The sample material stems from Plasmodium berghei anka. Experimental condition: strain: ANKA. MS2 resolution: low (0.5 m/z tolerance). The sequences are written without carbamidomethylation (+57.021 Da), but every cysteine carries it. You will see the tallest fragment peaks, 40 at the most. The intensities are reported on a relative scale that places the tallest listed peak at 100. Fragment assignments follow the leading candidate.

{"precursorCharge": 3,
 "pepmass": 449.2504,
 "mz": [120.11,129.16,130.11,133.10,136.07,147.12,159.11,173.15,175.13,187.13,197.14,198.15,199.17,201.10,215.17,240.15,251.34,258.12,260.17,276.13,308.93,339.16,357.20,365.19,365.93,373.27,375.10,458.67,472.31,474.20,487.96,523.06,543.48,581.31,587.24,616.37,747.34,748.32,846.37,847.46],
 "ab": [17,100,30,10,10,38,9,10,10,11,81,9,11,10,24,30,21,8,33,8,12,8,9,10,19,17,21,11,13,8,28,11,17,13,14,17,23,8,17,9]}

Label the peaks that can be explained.
129.16	y1-H2O
147.12	y1
215.17	a2
260.17	y2
365.19	y6-H2O^2+
373.27	y3
472.31	y4
487.96	y8^2+
581.31	b5-H2O
587.24	y5
747.34	y6
748.32	y6 M+1
846.37	y7
847.46	y7 M+1

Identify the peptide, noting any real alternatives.
EIEKVCDVIIK (99%)

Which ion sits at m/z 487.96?
At m/z 487.96: y8^2+, corresponding to the last 8 residues (KVCDVIIK), charge 2+.

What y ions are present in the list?
y1, y2, y3, y4, y5, y6, y7 and y8.

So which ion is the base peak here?
What appears at m/z 129.16 is y1-H2O, namely the last residue (K), charge 1+ after loss of water.